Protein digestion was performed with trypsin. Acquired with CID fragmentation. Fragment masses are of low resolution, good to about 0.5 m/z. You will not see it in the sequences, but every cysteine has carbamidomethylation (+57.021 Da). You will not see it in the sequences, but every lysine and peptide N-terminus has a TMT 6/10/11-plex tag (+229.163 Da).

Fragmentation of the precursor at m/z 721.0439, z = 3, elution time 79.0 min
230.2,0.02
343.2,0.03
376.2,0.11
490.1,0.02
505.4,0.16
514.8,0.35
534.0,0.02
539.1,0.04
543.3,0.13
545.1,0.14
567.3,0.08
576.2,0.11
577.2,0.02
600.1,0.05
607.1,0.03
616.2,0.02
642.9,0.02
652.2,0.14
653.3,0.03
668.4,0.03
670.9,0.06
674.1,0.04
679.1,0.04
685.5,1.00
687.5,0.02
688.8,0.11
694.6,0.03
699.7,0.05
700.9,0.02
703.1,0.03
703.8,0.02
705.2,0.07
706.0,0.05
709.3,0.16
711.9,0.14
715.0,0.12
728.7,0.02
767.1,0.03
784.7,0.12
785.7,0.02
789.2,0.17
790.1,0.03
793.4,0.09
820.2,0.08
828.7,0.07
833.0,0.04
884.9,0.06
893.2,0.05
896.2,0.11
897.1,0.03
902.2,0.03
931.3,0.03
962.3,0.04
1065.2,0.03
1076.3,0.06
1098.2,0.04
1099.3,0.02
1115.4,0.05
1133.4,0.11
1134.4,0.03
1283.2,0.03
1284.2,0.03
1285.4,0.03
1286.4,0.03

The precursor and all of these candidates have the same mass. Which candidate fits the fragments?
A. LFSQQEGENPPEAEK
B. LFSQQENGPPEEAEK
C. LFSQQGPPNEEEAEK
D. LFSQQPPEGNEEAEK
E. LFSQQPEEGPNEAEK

B, sequence LFSQQENGPPEEAEK. How many b and y ions match? 12 for A, 16 for B, 11 for C, 12 for D and 11 for E.

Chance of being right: 0.99
Assigned peaks: b1+ 343.2, y1+ 376.2, b2+ 490.1, y7++ 514.8, y8++ 543.3, b8++ 567.3, y3+ 576.2, y9++ 600.1, precursor-H2O+++ 715.0, b12++ 793.4, b13++ 828.7, y6+ 931.3, b6+ 962.3, b7+ 1076.3, b8-H2O+ 1115.4, b8+ 1133.4, b8+ 13C 1134.4